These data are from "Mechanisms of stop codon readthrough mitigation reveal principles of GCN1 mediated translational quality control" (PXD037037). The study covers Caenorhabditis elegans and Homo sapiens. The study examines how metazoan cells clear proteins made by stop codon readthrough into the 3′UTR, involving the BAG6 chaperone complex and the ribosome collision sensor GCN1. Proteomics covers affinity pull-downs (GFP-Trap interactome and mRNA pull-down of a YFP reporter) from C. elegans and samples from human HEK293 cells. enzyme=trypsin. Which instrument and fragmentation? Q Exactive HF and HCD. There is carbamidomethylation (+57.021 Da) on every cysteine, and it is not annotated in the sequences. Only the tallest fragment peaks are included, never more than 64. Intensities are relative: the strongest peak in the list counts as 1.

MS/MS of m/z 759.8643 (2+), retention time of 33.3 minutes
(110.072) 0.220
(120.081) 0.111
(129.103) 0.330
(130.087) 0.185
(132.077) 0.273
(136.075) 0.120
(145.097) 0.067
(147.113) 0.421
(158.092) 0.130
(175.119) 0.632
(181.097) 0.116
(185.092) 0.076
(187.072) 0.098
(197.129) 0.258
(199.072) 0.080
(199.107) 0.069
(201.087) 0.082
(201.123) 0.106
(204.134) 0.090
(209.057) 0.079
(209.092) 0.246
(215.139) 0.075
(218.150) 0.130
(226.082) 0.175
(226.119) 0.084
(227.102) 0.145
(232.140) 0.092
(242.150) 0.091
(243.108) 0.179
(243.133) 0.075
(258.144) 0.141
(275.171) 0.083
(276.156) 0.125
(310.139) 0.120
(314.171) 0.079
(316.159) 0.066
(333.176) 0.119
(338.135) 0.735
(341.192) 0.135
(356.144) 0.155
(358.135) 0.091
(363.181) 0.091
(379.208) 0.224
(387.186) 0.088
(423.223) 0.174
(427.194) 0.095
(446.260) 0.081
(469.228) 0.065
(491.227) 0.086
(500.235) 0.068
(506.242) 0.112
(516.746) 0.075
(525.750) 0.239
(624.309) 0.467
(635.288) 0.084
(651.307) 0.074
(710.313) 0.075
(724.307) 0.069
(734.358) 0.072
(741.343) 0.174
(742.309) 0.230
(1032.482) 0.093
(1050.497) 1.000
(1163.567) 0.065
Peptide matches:
- EPEIPSNQPGEHGK (very strong)
Chemical formula: C64H99N19O24
Error: +2.0 ppm
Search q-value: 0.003
Observed mass: 1517.714 Da
Residues whose order the peaks leave open: E1-P2, P5-Q8, P9-E11
Peak annotations:
- 1050.497: y10
- 338.135: b3-H2O
- 624.309: y6
- 147.113: y1
- 129.103: y1-H2O
- 209.092: b2-H2O
- 525.750: y10++
- 110.072: imm(H)
- 130.087: y1-NH3
- 243.108: internal-NQ
- 356.144: b3
- 227.102: b2
- 341.192: y3
- 187.072: internal-GE
- 427.194: internal-PSNQ
- 204.134: y2
- 226.119: internal-QP
- 185.092: internal-PS
- 516.746: y10-H2O++
- 243.133: internal-EI
- 215.139: internal-EI-CO
- 734.358: y7-H2O
- 199.107: a2
- 469.228: b4
- 1163.567: y11